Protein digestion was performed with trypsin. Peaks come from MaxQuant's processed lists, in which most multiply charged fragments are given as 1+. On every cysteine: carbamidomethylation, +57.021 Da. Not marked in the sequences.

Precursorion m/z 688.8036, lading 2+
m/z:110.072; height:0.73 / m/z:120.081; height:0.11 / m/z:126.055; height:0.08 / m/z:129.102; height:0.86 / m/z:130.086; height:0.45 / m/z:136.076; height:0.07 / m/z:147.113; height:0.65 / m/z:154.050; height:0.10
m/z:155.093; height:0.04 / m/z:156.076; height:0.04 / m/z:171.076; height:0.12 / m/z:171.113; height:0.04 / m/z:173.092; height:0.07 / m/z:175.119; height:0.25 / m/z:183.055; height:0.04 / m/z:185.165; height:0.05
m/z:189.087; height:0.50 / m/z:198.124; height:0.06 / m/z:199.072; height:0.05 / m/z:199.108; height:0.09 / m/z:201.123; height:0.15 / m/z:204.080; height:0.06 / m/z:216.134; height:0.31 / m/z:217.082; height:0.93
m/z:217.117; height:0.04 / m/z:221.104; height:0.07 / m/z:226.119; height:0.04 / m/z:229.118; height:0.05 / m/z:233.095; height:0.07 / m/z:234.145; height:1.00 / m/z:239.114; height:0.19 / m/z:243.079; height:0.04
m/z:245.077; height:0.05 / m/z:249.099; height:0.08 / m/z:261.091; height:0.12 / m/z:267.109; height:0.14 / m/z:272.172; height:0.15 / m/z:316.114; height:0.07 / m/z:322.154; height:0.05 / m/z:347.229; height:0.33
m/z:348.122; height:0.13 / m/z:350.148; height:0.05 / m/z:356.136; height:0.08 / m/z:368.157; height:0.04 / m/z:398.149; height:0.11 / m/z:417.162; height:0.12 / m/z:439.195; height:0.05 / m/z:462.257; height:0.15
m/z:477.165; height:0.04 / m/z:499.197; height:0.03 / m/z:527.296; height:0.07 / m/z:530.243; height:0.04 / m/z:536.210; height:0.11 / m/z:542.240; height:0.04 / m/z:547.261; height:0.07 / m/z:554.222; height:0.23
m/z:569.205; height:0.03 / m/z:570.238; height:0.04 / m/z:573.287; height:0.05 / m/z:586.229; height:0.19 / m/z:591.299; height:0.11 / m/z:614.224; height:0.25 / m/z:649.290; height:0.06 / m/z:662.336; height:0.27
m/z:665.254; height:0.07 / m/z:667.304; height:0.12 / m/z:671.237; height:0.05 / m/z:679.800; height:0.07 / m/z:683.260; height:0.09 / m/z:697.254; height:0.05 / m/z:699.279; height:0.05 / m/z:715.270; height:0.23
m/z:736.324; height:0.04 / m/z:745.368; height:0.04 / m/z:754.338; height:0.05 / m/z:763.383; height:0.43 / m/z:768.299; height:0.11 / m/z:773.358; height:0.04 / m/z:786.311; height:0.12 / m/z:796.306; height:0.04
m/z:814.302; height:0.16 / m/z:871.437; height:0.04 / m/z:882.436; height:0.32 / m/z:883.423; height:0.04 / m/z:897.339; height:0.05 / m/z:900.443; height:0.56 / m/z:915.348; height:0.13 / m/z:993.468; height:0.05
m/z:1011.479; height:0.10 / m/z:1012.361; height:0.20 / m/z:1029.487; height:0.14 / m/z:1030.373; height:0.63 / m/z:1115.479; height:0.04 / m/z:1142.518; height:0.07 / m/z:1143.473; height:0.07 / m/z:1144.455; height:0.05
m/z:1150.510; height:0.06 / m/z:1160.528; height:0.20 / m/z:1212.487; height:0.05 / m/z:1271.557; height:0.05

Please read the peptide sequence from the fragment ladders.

The precursor has m/z 688.8036 and charge 2+, which gives a neutral mass of 1375.593 Da.

Stepping through the y ions from the C-terminus, beginning from water plus a proton (19.018):
y1 147.113: +128.095 = K
y2 234.145: +87.032 = S
y3 347.229: +113.084 = L/I
y4 462.257: +115.028 = D
y5 591.299: +129.042 = E
y6 662.336: +71.037 = A
y7 763.383: +101.047 = T
y8 900.443: +137.060 = H
y9 1029.487: +129.044 = E
y10 1160.528: +131.041 = M
Step from the final y ion to the whole peptide (MH+): 216.07 = a gap consistent with D + T, or E + S

Reading the b ions from the N-terminus, with a proton (1.007) as the start:
b2 217.082: +216.075 = a gap consistent with D + T, or E + S
b3 348.122: +131.040 = M
b4 477.165: +129.043 = E
b5 614.224: +137.059 = H
b6 715.270: +101.046 = T
b7 786.311: +71.041 = A
b8 915.348: +129.037 = E
b9 1030.373: +115.025 = D
b10 1143.473: +113.100 = L/I
Between the last b ion and the whole peptide (MH+ - H2O): 215.12 = a gap consistent with K + S

These steps get as far as [216.075]MEHTAEDLSK, leaving the gaps open. Each L may be isoleucine.

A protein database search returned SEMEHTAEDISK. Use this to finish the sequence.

Gap 216.075 -> SE (216.075)
Calculated mass 1375.593 Da; observed 1375.593 Da.

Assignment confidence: 0.99
Fragment annotation: imm(H) = 110.072, y1-H2O+ = 129.102, y1-NH3+ = 130.086, y1+ = 147.113, int TA = 173.092, a2+ = 189.087, b2-H2O+ = 199.072, int IS = 201.123, y2-H2O+ = 216.134, b2+ = 217.082, y2-NH3+ = 217.117, int HT-H2O = 221.104, int DI = 229.118, int EM-CO = 233.095, y2+ = 234.145, int HT = 239.114, int EM-H2O = 243.079, int ED = 245.077, int EH-H2O = 249.099, int EM = 261.091, int EH = 267.109, int AED = 316.114, y3+ = 347.229, b3+ = 348.122, int EHT-H2O = 350.148, int EHT = 368.157, int MEH = 398.149, int TAED = 417.162, int EHTA = 439.195, y4+ = 462.257, b4+ = 477.165, int MEHT = 499.197, y5-H2O+ = 573.287, a5+ = 586.229, y5+ = 591.299, b5+ = 614.224, y6+ = 662.336, precursor-H2O++ = 679.800, b6+ = 715.270, y7-H2O+ = 745.368, y7+ = 763.383, b7-H2O+ = 768.299, b7+ = 786.311, y8-H2O+ = 882.436, y8-NH3+ = 883.423, b8-H2O+ = 897.339, y8+ = 900.443, b8+ = 915.348, y9-H2O+ = 1011.479, b9-H2O+ = 1012.361, y9+ = 1029.487, b9+ = 1030.373, y10-H2O+ = 1142.518, b10+ = 1143.473, y10+ = 1160.528, b11-H2O+ = 1212.487, y11-H2O+ = 1271.557